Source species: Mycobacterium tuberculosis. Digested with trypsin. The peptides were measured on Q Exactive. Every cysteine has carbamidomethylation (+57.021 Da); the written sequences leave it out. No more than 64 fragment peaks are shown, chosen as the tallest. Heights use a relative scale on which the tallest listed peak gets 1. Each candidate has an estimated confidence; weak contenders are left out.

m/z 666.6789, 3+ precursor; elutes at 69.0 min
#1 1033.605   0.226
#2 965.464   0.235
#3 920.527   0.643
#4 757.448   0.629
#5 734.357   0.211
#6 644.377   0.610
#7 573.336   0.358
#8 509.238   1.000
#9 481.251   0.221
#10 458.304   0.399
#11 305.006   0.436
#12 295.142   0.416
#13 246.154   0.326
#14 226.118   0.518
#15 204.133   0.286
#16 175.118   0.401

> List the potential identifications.
1) HASNVPQCALYLADVIAR | 0.99

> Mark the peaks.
{"y1": 175.118, "int(PQ)": 226.118, "y2": 246.154, "b6-NH3(2+)": 295.142, "y4": 458.304, "a5": 481.251, "b5": 509.238, "y5": 573.336, "y6": 644.377, "b7": 734.357, "y7": 757.448, "y8": 920.527, "y9": 1033.605}